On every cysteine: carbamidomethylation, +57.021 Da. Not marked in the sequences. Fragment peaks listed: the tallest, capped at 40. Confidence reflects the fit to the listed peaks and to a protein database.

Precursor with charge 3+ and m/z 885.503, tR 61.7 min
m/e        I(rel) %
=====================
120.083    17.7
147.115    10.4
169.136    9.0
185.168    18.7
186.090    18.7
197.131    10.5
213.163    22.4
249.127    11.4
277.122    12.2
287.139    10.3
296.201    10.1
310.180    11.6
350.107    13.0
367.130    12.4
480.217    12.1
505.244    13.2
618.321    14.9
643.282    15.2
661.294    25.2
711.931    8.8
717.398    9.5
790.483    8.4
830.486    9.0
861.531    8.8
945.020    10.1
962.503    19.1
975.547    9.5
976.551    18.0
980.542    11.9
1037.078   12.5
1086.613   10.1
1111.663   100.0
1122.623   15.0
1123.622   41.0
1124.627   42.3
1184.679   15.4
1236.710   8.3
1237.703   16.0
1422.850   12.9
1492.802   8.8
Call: ANTPVVLAGVLDATEKLPNVNIDYK
Match probability: 0.90
Modified residues: none
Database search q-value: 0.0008
Protein: Catabolite control protein A (ccpA, A0A1D2KYW2)
Protein positions: 138-162
Protein's organism: Brochothrix thermosphacta
Observed mass: 2653.487 Da
Order taken from the database: A1-N2, P4-V5, G9-A13, T14-L17, P18-D23
Peaks accounted for:
147.115	y1+ +K
310.180	y2+ +Y
962.503	y8+
717.398	y12++
945.020	y17++
980.542	y18++ +A
1037.078	y19++ +L
1086.613	y20++ +V
1184.679	y22++ +PV
186.090	b2+ +AN
287.139	b3+ +T
296.201	internal-PVV
Apparently also in the isolation window: SM(+15.99)DPTLPLALVIGSEGR, charge 2, m/z 886.48; its peaks: b3+ 350.107, y5+ 505.244, b6+ 661.294, y8+ 830.486, y11+ 1111.663, y14+ 1422.850

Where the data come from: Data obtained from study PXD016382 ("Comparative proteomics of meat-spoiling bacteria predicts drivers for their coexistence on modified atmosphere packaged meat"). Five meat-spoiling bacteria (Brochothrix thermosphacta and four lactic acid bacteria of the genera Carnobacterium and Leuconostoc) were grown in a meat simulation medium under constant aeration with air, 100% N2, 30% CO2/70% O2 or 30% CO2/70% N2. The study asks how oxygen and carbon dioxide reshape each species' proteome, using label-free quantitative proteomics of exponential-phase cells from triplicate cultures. The sample: material: bacterial cells; medium: meat simulation medium; time: exponential growth phase. Proteolysis: trypsin. Spectra were recorded on Q Exactive HF-X using HCD fragmentation.